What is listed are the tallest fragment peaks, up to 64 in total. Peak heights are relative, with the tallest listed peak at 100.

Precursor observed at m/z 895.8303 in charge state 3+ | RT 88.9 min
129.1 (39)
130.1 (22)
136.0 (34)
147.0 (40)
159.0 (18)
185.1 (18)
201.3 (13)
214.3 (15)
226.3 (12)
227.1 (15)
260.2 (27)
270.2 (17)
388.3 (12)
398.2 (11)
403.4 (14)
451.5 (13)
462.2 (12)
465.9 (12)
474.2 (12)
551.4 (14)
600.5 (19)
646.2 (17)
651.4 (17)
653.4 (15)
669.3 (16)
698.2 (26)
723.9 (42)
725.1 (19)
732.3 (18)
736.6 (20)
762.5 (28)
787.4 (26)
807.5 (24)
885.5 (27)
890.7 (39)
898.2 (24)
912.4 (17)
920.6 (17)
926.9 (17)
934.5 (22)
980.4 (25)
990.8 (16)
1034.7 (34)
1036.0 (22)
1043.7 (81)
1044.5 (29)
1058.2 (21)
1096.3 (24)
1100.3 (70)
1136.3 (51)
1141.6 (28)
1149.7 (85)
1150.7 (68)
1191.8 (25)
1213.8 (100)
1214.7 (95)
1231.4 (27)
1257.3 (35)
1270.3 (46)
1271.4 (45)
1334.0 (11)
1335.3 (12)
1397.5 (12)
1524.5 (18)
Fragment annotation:
147.0: y1
260.2: y2
388.3: y3
600.5: y5
651.4: y11^2+
934.5: y16^2+
723.9: y19^3+
762.5: y20^3+
1043.7: b20^2+
1100.3: b21^2+
1149.7: b22^2+
1213.8: b23^2+
1270.3: b24^2+
920.6: b18-H2O^2+
1034.7: b20-H2O^2+
129.1: b2 or y1-H2O
Assignment: GAGTDDSTLIRIIATRSEIDLVQIK [very likely]
Modified residues: none
Molecular formula: C115H201N33O40
Backbone bonds with an ion: 9 of 24
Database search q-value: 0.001
From protein: Annexin (anxa7.S, A0AA97PYN2)
Residues: 471-495
Protein's organism: Xenopus laevis
Stretches of unproven order: G1-D5, S7-L9, I10-A14, T15-D20

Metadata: The sample is from Xenopus laevis. Sample details: material: egg extract; extract: biotinylated H3.3 N-terminal tail peptide pull-down, streptavidin beads. The peptides result from digestion with trypsin. Run on Orbitrap Fusion, fragmented with HCD. Low-resolution MS/MS; allow 0.5 m/z on fragment masses.